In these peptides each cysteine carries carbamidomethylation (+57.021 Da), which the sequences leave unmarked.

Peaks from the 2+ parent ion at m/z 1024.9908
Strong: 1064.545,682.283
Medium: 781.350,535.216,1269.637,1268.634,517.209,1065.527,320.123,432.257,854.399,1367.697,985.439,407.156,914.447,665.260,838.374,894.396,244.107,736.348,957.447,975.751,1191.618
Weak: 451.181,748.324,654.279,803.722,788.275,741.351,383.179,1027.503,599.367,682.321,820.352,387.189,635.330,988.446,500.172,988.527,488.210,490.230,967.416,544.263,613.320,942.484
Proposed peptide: [Acetyl]-NYSQFVGFPIYTWQEK
P(correct): 90%
Alternative assignments: none
Mods: acetylation on the N-terminus | Chemical formula: C99H133N21O27 | Monoisotopic mass: 2047.9680 Da | Mass error: -0.5 ppm | Cleavages seen: 8 of 15 | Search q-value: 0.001 | Measured neutral mass: 2047.967 Da | Residues the ladder does not order: N1-Y2, P9-I10, Y11-K16
Peak labels:
* 1064.545 = y8
* 682.283 = b5
* 781.350 = b6
* 535.216 = b4
* 1269.637 = y10 iso1
* 1268.634 = y10
* 517.209 = b4-H2O
* 320.123 = b2
* 854.399 = y6
* 1367.697 = y11
* 985.439 = b8
* 407.156 = b3
* 665.260 = b5-NH3
* 838.374 = b7
* 957.447 = a8
* 820.352 = b7-H2O
* 387.189 = y3-NH3

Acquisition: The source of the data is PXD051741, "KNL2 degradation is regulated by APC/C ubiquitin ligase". The origin of the sample is Arabidopsis thaliana. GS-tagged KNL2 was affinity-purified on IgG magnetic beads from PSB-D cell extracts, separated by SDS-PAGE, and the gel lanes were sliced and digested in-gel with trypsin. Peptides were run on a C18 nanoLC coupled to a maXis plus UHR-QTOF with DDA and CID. Experimental condition: extract: IgG bead affinity purification, in-gel tryptic digest. Digestion was done with trypsin. For these measurements the instrument was maXis.